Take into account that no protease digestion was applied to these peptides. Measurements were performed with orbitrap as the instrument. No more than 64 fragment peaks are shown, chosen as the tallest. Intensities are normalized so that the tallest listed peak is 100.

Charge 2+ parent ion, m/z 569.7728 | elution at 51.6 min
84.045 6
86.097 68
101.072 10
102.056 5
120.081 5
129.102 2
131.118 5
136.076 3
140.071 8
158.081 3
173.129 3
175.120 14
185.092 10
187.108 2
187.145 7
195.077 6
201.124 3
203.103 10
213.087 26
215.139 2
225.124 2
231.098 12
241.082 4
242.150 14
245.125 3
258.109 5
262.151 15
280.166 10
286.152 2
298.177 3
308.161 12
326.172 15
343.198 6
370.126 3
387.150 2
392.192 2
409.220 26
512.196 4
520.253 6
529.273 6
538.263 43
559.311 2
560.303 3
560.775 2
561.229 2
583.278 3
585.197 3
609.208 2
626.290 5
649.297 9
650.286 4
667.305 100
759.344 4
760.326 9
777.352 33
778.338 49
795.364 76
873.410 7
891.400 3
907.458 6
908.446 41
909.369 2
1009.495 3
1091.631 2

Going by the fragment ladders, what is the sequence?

The precursor ion (m/z 569.7728, charge 2+) has a neutral mass of 1137.531 Da.

With water plus a proton (19.018) as the starting point, the y ladder from the C-terminus reads:
y1 175.120: +156.102 = R
y2 262.151: +87.031 = S
y3 409.220: +147.069 = F
y4 538.263: +129.043 = E
y5 667.305: +129.042 = E
y6 795.364: +128.059 = Q
y7 908.446: +113.082 = L/I
y8 1009.495: +101.049 = T
Gap from the last y ion to MH+: 129.04 = E

The peptide ETLQEEFSR is the match, with a theoretical mass of 1137.530 Da. Telling L from I takes more than these masses.

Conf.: 0.99
Explained peaks:
- y5, 667.305
- y6, 795.364
- L/I immonium, 86.097
- y6-NH3, 778.338
- y4, 538.263
- y7, 908.446
- y6-H2O, 777.352
- y3, 409.220
- b2-H2O, 213.087
- b3-H2O, 326.172
- y2, 262.151
- int(LQ), 242.150
- y1, 175.120
- b2, 231.098
- a2, 203.103
- Q immonium, 101.072
- y5-H2O, 649.297
- int(TL-CO), 187.145
- E-H2O immonium, 84.045
- int(TLQ), 343.198
- y4-H2O, 520.253
- a1, 102.056
- F immonium, 120.081
- int(QE), 258.109
- b5-H2O, 583.278
- y8, 1009.495
- y2-NH3, 245.125
- int(TL), 215.139
- int(QEE), 387.150
- y3-NH3, 392.192